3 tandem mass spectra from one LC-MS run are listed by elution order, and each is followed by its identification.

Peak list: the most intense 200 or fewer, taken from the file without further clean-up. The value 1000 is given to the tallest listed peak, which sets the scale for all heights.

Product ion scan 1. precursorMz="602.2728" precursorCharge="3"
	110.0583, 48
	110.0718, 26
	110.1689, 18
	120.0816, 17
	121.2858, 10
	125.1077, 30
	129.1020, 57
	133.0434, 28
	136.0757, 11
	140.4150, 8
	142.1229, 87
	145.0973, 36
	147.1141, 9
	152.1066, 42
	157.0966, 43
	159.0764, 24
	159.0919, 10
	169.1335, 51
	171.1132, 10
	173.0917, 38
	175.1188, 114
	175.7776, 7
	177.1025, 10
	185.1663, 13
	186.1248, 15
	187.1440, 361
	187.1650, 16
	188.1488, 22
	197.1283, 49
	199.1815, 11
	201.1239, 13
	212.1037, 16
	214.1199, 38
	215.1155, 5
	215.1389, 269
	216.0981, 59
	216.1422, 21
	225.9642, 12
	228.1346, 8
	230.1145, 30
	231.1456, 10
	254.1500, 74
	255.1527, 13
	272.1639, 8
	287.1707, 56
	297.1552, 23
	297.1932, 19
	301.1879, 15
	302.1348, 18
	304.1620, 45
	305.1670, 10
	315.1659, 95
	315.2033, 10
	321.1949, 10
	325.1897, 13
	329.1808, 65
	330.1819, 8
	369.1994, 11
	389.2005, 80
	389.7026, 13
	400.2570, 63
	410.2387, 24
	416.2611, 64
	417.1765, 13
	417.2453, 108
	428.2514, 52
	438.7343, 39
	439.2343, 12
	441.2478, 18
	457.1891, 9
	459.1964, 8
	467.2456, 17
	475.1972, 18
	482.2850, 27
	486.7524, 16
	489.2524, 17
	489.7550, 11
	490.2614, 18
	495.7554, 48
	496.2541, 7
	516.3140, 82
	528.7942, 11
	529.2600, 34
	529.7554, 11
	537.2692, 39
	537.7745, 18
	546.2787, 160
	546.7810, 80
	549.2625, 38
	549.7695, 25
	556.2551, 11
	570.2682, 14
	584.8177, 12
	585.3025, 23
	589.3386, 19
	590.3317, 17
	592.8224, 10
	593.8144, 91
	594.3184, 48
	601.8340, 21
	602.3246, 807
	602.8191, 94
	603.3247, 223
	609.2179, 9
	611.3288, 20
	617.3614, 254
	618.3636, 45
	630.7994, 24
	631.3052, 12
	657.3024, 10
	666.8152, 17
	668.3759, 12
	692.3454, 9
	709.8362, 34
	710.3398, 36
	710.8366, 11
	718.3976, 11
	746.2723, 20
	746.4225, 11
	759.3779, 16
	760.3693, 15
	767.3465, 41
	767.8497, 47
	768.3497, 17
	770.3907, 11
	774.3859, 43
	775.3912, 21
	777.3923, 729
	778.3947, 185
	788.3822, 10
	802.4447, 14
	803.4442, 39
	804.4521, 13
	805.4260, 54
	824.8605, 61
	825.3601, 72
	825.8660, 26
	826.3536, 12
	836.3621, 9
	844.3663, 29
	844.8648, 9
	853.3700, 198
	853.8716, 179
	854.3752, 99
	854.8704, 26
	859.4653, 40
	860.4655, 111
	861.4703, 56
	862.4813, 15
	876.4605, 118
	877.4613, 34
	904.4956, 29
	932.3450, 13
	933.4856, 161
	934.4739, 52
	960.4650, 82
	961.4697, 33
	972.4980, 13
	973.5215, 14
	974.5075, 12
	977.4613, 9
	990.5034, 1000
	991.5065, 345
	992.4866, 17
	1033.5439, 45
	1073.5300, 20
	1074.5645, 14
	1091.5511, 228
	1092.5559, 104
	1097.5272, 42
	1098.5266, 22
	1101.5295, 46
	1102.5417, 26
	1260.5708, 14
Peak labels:
175.12,y1
369.20,y3
482.29,y4
611.33,y5
774.39,y6
960.47,y7
1097.53,y8
549.26,y8(2+)
1260.57,y9
630.80,y9(2+)
709.84,y11(2+)
767.35,y12(2+)
824.86,y13(2+)
853.37,y14(2+)
157.10,b2
297.16,y5-H2O(2+)
657.30,y10-H2O(2+)
844.37,y14-H2O(2+)
129.10,a2
110.07,imm. H
136.08,imm. Y
159.09,imm. W
549.77,y8(2+) 13C
631.31,y9(2+) 13C
710.34,y11(2+) 13C
710.84,y11(2+) 13C2
767.85,y12(2+) 13C
768.35,y12(2+) 13C2
775.39,y6 13C
825.36,y13(2+) 13C
825.87,y13(2+) 13C2
844.86,y14-H2O(2+) 13C
853.87,y14(2+) 13C
854.38,y14(2+) 13C2
854.87,y14(2+) 13C3
961.47,y7 13C
1098.53,y8 13C
First choice: VGDDSAYHWYELGHR, high
Calculated mass: 1803.7965 Da
Mass error: +0.0 ppm
Explained intensity: 16%
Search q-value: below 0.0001
Likely co-fragmented peptide: LTGGVC[+57.0215]TVLER (2+, m/z 602.82): b2 215.14, y2 304.16, b4 329.18, y3 417.25, b5 428.25, y4 516.31, y5 617.36, y6 777.39, y7 876.46, y8 933.49, y9 990.50, y10 1091.55

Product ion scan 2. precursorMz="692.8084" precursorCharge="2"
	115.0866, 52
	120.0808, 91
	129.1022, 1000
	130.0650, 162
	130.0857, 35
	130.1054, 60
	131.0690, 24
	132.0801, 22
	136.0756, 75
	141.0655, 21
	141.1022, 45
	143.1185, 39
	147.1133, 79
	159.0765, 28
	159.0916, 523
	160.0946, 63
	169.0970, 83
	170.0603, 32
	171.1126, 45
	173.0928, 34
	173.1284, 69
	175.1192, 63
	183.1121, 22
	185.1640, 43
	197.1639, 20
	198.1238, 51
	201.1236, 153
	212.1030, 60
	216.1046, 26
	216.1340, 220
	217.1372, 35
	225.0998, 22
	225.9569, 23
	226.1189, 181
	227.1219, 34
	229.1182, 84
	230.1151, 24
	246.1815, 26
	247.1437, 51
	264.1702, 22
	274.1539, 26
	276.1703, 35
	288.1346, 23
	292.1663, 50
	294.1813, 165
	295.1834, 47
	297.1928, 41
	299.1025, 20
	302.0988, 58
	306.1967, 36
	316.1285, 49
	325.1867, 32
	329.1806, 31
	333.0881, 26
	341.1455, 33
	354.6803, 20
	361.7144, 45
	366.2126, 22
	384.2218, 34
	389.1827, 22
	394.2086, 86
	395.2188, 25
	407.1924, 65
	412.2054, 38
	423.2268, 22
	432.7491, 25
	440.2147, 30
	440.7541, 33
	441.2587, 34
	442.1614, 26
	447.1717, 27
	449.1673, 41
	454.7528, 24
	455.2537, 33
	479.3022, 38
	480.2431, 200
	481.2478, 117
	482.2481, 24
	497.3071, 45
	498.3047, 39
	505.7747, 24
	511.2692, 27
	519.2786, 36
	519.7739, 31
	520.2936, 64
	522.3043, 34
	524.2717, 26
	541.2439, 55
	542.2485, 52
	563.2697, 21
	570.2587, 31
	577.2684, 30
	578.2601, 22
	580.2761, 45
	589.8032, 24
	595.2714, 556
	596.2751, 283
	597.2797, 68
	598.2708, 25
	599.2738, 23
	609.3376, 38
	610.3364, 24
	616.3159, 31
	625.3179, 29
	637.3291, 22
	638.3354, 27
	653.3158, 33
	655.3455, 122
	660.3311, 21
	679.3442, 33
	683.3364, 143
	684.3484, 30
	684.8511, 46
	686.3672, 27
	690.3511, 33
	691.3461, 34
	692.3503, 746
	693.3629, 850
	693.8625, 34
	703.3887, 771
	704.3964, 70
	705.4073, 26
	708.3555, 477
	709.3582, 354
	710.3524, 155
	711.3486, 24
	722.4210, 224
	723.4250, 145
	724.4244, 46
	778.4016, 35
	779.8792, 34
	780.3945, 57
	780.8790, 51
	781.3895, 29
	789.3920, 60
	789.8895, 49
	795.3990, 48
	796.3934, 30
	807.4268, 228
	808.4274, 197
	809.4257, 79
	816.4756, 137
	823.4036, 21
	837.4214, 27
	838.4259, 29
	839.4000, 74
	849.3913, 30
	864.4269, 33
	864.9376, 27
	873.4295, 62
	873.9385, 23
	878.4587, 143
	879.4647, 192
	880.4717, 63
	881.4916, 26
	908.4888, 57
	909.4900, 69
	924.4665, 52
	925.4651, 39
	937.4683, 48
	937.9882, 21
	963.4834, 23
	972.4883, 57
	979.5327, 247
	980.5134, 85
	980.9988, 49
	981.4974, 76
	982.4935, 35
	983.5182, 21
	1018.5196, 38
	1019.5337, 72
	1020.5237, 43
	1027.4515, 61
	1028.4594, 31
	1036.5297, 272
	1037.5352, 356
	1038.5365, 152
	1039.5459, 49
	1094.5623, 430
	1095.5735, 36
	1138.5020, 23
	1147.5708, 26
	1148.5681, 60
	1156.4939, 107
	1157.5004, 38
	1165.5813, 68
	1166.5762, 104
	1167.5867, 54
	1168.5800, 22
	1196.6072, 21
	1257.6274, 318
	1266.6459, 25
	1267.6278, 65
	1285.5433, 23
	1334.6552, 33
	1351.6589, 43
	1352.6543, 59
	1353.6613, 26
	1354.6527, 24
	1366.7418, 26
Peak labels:
147.11,y1
294.18,y2
524.27,y4
653.32,y5
839.40,y6
1027.45,y8
1156.49,y9
1285.54,y10
229.12,b2
129.10,y1-H2O
130.09,y1-NH3
276.17,y2-H2O
1138.50,y9-H2O
201.12,a2
120.08,imm. F
159.09,imm. W
130.11,y1-H2O 13C
160.09,imm. W 13C
295.18,y2 13C
1028.46,y8 13C
1157.50,y9 13C
First choice: VEEGMWEETFK, high
Calculated mass: 1383.6017 Da
Mass error: +0.4 ppm
Explained intensity: 16%
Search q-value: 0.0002
Likely co-fragmented peptide: KYDYIPNFAVR (2+, m/z 693.36): y1 175.12, b2 292.17, b3 407.19, b4 570.26, b5 683.34, y6 703.39, b6 780.39, y7 816.48, y8 979.53, y9 1094.56, y10 1257.63

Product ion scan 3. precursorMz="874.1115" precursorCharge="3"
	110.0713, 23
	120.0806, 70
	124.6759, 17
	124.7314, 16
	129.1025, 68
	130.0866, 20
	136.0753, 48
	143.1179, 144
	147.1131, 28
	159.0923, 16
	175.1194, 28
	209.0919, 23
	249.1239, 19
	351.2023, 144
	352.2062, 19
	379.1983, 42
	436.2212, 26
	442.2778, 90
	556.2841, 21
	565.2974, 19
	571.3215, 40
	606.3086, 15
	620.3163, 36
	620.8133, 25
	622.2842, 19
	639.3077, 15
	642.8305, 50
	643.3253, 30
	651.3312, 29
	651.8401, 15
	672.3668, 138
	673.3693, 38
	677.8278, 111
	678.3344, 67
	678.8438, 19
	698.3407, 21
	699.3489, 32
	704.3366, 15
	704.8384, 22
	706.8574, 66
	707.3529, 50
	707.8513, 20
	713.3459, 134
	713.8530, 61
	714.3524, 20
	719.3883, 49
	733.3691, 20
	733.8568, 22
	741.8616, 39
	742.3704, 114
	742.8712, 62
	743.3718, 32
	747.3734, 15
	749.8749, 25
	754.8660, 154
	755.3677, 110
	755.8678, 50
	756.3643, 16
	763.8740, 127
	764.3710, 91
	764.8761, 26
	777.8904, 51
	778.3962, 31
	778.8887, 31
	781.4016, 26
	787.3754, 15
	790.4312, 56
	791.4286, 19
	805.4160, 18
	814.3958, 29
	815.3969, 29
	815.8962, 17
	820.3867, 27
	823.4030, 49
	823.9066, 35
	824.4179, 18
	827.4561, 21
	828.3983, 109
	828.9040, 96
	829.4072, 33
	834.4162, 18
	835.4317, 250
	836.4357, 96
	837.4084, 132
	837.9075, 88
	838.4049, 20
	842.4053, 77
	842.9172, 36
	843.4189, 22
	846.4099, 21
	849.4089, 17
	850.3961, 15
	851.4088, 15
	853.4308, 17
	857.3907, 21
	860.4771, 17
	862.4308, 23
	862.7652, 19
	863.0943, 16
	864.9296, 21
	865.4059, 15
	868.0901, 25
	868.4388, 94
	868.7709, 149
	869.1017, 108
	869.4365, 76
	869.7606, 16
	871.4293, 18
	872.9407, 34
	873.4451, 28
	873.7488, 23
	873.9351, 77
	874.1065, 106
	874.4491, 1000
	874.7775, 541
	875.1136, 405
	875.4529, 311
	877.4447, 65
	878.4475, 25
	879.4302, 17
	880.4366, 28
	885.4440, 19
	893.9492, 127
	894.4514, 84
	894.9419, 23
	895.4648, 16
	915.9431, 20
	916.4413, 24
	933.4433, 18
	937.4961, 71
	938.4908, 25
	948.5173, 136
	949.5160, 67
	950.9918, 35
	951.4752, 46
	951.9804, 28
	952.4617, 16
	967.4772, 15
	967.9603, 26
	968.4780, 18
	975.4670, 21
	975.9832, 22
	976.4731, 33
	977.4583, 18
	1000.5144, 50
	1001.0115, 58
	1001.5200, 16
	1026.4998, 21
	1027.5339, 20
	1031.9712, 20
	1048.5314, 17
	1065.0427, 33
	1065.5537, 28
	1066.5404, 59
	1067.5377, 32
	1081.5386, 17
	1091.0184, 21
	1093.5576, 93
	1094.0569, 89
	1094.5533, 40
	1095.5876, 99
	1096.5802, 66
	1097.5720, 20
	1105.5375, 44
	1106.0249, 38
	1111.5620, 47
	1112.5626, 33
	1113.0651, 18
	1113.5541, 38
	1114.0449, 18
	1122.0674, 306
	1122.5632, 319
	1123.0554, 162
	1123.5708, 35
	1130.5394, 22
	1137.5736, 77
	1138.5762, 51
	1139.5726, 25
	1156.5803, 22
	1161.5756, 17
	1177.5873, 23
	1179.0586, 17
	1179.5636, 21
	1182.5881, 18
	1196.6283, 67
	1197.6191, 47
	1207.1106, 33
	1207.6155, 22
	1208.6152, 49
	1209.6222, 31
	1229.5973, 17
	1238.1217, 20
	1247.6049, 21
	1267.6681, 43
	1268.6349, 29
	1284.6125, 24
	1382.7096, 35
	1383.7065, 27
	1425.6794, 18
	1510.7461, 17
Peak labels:
147.11,y1
719.39,y7
790.43,y8
937.50,y9
1066.54,y10
1137.57,y11
1208.62,y12
1027.53,b8
1156.58,b9
642.83,b10(2+)
706.86,b11(2+)
742.37,b12(2+)
777.89,b13(2+)
842.41,b14(2+)
915.94,b15(2+)
951.48,b16(2+)
129.10,y1-H2O
130.09,y1-NH3
1048.53,y10-H2O
698.34,b11-NH3(2+)
733.37,b12-H2O(2+)
733.86,b12-NH3(2+)
1179.06,b21-H2O(2+)
868.09,parent-H2O(3+)
868.44,parent-NH3(3+)
874.11,parent(3+)
120.08,imm. F
707.35,b11(2+) 13C
707.85,b11(2+) 13C2
742.87,b12(2+) 13C
743.37,b12(2+) 13C2
778.40,b13(2+) 13C
791.43,y8 13C
868.77,parent-NH3(3+) 13C
869.10,parent-NH3(3+) 13C2
869.44,parent-NH3(3+) 13C3
916.44,b15(2+) 13C
951.98,b16(2+) 13C
1067.54,y10 13C
1138.58,y11 13C
1139.57,y11 13C2
1179.56,b21-H2O(2+) 13C
1209.62,y12 13C
First choice: KEEIREEIEQQAAEFAAESSVVK, high
Calculated mass: 2619.3028 Da
Mass error: +3.8 ppm
Explained intensity: 19%
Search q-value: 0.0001

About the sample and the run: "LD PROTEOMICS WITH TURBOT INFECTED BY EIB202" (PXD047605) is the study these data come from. Source species: Scophthalmus maximus. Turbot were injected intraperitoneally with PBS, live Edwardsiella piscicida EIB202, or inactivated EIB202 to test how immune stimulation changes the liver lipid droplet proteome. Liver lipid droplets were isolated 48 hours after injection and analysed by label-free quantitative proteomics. The digest was prepared with trypsin. Mass spectrometer Q Exactive HF, fragmentation HCD.